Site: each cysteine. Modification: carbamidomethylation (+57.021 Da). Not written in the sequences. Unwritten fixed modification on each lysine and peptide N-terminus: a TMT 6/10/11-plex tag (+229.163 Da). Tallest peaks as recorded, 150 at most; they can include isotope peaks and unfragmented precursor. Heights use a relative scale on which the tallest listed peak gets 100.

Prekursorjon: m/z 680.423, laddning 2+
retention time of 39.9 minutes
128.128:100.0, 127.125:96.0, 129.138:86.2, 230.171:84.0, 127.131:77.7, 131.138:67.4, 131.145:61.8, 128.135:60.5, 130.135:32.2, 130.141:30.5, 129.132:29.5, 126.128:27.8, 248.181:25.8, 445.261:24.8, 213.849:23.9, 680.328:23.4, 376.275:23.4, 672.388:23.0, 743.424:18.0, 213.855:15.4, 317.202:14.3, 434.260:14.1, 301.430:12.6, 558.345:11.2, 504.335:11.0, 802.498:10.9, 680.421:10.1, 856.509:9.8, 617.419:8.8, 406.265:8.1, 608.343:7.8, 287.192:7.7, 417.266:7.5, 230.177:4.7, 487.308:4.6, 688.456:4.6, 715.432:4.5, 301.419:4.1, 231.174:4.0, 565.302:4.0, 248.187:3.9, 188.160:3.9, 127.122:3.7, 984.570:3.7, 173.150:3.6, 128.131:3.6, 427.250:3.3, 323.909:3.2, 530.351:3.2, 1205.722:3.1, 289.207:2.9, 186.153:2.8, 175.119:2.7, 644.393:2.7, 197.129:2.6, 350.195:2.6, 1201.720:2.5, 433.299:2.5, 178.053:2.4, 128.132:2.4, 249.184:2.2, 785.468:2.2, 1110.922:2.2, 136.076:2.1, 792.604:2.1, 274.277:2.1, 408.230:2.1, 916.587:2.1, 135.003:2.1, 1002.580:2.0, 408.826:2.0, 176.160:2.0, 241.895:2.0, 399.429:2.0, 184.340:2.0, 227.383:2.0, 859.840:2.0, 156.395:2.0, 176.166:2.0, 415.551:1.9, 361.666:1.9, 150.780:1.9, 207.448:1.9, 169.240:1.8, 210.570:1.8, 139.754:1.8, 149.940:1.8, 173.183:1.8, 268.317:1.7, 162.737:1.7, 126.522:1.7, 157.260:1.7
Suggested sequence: SQINALQK
Confidence: high, 99%
PTMs: only the fixed ones
Molecular formula: C54[13C]8H108N14[15N]2O17
Calculated mass: 1358.8287 Da
Share of listed intensity explained: 80%
Backbone bonds with an ion: 7 of 7
Species: Mus musculus
Peak assignments: reporter (128.13); reporter (127.13); reporter (129.14); intact tag (230.17); reporter (127.13); reporter (131.14); reporter (131.15); reporter (128.14); reporter (130.14); reporter (130.14); reporter (129.13); reporter (126.13); b2 (445.26); y1 (376.28); b4 (672.39); b5 (743.42); b1 (317.20); b3 (558.35); y2 (504.34); y5 (802.50); parent++ (680.42); b6 (856.51); y3 (617.42); a2 (417.27); y2-NH3 (487.31); y4 (688.46); a5 (715.43); intact tag isotope (231.17); reporter (127.12); b7 (984.57); reporter (128.13); b2-H2O (427.25); a3 (530.35); a1 (289.21); a4 (644.39); reporter (128.13); y5-NH3 (785.47)

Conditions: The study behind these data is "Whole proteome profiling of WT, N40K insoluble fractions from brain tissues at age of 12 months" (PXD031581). This one is from Mus musculus. The digest was prepared with trypsin. The fragmentation method was HCD, and the measurements were made on Q Exactive HF.